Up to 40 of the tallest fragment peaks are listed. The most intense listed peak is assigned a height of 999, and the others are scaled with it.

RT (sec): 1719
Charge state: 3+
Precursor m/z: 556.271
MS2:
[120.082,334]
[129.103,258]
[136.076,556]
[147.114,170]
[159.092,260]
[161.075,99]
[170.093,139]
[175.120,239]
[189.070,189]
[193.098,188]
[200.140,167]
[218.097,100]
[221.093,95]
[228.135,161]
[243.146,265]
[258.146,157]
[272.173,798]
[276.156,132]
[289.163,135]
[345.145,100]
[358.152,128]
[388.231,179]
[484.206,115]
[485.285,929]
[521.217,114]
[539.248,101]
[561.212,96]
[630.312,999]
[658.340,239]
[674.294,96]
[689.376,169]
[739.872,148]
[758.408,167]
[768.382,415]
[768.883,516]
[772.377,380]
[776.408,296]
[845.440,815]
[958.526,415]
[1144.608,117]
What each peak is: y1 +K = 147.114, y2 +E = 276.156, y5 +PQE = 630.312, y6 +K = 758.408, y7 +S = 845.440, y8 +I = 958.526, y9 +W = 1144.608, y11²⁺ +GN = 658.340, y12²⁺ +Y = 739.872, y13²⁺ +G = 768.382, b2 +MG = 189.070, y1-H2O = 129.103, y2-H2O = 258.146, a2 = 161.075, int(GY-CO) = 193.098, int(GY) = 221.093, int(GNW) = 358.152, int(PQEE) = 484.206, int(YGNW) = 521.217, imm(Y) = 136.076, imm(W) = 159.092, y13²⁺ isotope = 768.883
Likeliest peptide: MGYGNWISKPQEEK
Certainty: 0.99
Elemental formula: C74H111N19O23S
Theoretical neutral mass: 1665.7821 Da
Bonds covered: 10 of 13
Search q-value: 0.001
From protein: Double-stranded RNA-specific adenosine deaminase (ADAR, P55265)
Measured neutral mass: 1665.791 Da
Cleavage: one end was not made by the enzyme
Order not fixed by the main ion series: G4-N5, P10-E12

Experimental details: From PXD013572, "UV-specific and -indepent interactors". Sampled organism(s): Homo sapiens. Experimental condition: strain: U2OS Flp-In/T-REx; material: cells, chromatin-enriched fraction; treatment: UV-C irradiation; dose: 20 J/m2; time: 1 h after UV; medium: DMEM with 10% fetal bovine serum. Digestion protease: trypsin. Instrument: Q Exactive (fragmentation by HCD).